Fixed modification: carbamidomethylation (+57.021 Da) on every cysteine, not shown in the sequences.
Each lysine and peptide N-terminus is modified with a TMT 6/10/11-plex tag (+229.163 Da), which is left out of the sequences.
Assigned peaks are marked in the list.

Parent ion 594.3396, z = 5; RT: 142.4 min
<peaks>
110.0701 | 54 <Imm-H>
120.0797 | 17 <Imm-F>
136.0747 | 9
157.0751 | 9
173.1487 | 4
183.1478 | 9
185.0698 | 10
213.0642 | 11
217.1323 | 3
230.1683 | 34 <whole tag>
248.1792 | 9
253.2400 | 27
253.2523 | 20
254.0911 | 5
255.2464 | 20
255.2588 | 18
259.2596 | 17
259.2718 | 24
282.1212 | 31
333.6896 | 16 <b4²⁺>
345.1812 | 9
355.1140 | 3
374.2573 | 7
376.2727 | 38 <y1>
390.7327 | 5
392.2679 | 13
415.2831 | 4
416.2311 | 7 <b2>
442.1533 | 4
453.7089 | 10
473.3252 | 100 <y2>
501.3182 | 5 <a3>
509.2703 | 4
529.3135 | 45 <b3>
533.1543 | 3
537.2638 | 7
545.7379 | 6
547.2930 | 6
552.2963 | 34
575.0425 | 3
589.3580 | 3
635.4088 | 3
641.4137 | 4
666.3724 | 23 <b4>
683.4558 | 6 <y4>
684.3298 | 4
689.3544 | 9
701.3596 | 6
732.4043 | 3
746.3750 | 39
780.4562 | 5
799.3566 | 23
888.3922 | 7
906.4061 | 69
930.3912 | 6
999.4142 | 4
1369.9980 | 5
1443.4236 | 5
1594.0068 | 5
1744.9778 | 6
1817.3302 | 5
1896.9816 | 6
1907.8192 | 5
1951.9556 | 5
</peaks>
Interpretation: DALHIFTTDGKHELTFPIPK [90%]
Modified residues: only the fixed ones | Theoretical neutral mass: 2966.6838 Da | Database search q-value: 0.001 | Taxon: Mytilus galloprovincialis | Measured neutral mass: 2966.662 Da

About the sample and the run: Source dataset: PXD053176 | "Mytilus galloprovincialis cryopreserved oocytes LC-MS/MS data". Material from Mytilus galloprovincialis was analysed. Sample details: material: oocytes; multiplexed conditions: seawater control, DMSO 1.5 M, ethylene glycol 1.5 M, each cryoprotectant with flash freezing or monitored slow freezing; fraction: 7. The protein sample was treated with trypsin for digestion. MS instrument: LTQ Orbitrap Elite.